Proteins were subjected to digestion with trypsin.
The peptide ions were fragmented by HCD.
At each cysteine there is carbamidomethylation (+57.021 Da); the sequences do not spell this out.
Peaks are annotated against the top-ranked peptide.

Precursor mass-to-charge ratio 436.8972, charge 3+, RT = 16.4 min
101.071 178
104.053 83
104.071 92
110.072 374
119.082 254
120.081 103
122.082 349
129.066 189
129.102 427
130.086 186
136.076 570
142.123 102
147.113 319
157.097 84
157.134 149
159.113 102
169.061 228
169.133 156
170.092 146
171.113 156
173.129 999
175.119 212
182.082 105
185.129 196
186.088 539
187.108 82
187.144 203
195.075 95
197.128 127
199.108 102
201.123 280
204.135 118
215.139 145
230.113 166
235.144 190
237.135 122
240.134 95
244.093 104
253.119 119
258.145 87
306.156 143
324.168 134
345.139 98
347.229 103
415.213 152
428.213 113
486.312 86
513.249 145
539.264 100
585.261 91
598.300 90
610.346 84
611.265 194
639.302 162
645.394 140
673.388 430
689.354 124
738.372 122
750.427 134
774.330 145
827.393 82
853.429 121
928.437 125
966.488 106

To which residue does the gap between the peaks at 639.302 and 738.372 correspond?
Observed 99.070, residue mass 99.068, matched to valine (V).

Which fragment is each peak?
147.113 [y1 +K], 415.213 [y3 +HM], 639.302 [y5 +SH], 738.372 [y6 +V], 966.488 [y8 +DI], 598.300 [y10(2+) +TQ], 215.139 [b2 +LT], 129.102 [y1-H2O], 130.086 [y1-NH3], 539.264 [y9-NH3(2+)], 197.128 [b2-H2O], 187.144 [a2], 101.071 [Q immonium], 104.053 [M immonium], 110.072 [H immonium]

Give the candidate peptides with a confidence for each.
LTQDIVSHHMK (confident)

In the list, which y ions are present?
y1, y3, y5, y6, y8 and y10.

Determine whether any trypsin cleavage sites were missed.
There are none.